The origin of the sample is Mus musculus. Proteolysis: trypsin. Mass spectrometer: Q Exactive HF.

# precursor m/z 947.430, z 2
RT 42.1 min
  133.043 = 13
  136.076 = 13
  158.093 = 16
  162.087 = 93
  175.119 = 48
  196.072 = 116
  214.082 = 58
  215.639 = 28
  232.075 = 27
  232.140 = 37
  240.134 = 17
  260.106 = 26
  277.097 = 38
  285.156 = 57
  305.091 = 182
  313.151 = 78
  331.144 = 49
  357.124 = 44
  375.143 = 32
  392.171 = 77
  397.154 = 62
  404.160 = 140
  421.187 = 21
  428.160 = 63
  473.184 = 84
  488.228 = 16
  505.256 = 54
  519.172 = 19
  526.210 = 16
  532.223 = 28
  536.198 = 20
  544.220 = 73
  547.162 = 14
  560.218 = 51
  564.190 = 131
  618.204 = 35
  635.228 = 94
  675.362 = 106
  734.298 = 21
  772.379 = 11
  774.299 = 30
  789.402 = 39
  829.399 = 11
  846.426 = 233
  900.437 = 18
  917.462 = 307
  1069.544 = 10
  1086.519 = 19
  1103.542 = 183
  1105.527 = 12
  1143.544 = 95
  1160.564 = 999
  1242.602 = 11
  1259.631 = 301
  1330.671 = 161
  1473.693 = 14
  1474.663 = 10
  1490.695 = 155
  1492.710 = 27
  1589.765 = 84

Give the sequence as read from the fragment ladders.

The precursor, m/z 947.430 with charge state 2+, has neutral mass 1892.845 Da.

y-ion series, C-terminus onward, starting at 19.018 (water plus a proton):
y1 175.119: +156.101 = R
y2 232.140: +57.021 = G
y3 392.171: +160.031 = C(+57.02)
y4 505.256: +113.085 = L/I
y6 675.362: +170.106 = a gap consistent with A + V, or G + L/I
y7 789.402: +114.040 = N
y8 846.426: +57.024 = G
y9 917.462: +71.036 = A
y10 1103.542: +186.080 = W
y11 1160.564: +57.022 = G
y12 1259.631: +99.067 = V
y13 1330.671: +71.040 = A
y14 1490.695: +160.024 = C(+57.02)
y15 1589.765: +99.070 = V
What remains between the final y ion and the whole peptide (MH+)? 304.09 = a gap that this step does not resolve

Reading the b ions from the N-terminus, with a proton (1.007) as the start:
b? 305.091: +304.084 = a gap that this step does not resolve
b? 404.160: +99.069 = V
b? 564.190: +160.030 = C(+57.02)
b? 635.228: +71.038 = A
b? 734.298: +99.070 = V

These singly charged ions give only part of the sequence: (304.084 Da)VC(+57.02)AVGWAGN(170.106 Da)LC(+57.02)GR. Mass does not tell L from I, so L stands for either.

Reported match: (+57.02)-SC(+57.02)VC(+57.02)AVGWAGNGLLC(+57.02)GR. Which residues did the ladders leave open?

(+57.02)-SC(+57.02) weighs 304.084, for the gap of 304.084.
GL weighs 170.106, for the gap of 170.106.
Total: 1892.844 Da calculated, 1892.845 Da from the precursor.

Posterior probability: 85%
Peak assignments:
* 175.119 = y1
* 232.140 = y2
* 392.171 = y3
* 505.256 = y4
* 675.362 = y6
* 789.402 = y7
* 846.426 = y8
* 917.462 = y9
* 1103.542 = y10
* 1160.564 = y11
* 1259.631 = y12
* 1330.671 = y13
* 1490.695 = y14
* 1589.765 = y15
* 305.091 = b2
* 404.160 = b3
* 564.190 = b4
* 635.228 = b5
* 734.298 = b6
* 158.093 = y1-NH3
* 375.143 = y3-NH3
* 488.228 = y4-NH3
* 772.379 = y7-NH3
* 829.399 = y8-NH3
* 900.437 = y9-NH3
* 1086.519 = y10-NH3
* 1143.544 = y11-NH3
* 1242.602 = y12-NH3
* 277.097 = a2
* 536.198 = a4
* 232.075 = internal-C(+57.02)A
* 260.106 = internal-C(+57.02)V
* 285.156 = internal-NGL
* 331.144 = internal-VC(+57.02)A
* 133.043 = Imm-C(cam)